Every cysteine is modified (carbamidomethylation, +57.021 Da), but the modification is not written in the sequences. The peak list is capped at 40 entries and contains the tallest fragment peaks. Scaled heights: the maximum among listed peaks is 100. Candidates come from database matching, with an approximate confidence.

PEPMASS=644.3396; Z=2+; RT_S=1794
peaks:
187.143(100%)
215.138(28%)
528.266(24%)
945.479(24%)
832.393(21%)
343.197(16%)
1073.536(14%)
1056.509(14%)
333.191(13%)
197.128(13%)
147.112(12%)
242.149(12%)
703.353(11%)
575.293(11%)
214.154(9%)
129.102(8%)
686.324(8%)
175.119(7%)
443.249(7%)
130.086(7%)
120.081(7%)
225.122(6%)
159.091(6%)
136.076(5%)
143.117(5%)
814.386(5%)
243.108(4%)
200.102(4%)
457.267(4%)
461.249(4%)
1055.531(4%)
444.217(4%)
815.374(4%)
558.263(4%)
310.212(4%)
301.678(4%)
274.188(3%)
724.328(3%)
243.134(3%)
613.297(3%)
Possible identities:
#1 TLQLEQNQWK (confident)
Mods: none | Mass error: +2.1 ppm | Intensity explained: 86% | Bonds covered: 8 of 9 | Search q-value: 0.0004 | Protein: Mucin-2 (Fcgbpl1, E9PVG8) | Position in protein: 901-910 | Organism: Mus musculus | Observed mass: 1286.665 Da
Peak annotations: [(147.112, "y1"), (333.191, "y2"), (461.249, "y3"), (575.293, "y4"), (703.353, "y5"), (832.393, "y6"), (945.479, "y7"), (1073.536, "y8"), (215.138, "b2"), (343.197, "b3"), (129.102, "y1-H2O"), (130.086, "y1-NH3"), (558.263, "y4-NH3"), (686.324, "y5-NH3"), (814.386, "y6-H2O"), (815.374, "y6-NH3"), (1055.531, "y8-H2O"), (1056.509, "y8-NH3"), (528.266, "y8-H2O^2"), (197.128, "b2-H2O"), (187.143, "a2"), (214.154, "internal LQ-CO"), (225.122, "internal LE-H2O"), (242.149, "internal LQ"), (243.108, "internal QN"), (243.134, "internal LE"), (159.091, "imm. W")]

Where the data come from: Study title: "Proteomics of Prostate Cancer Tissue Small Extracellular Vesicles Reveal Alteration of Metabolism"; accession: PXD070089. Derived from Mus musculus. The study compares the proteome of small extracellular vesicles isolated from orthotopic prostate tumours in nude mice with those from normal prostate tissue, to find metabolic changes linked to prostate cancer. Tumours came from implanted luciferase-labelled prostate cancer cells, and tissues were harvested after four weeks. The sample: material: prostate tissue small extracellular vesicles; extract: ultracentrifugation with iodixanol density cushion. Digestion was done with trypsin. Tandem mass spectra were obtained on Q Exactive HF by means of HCD fragmentation.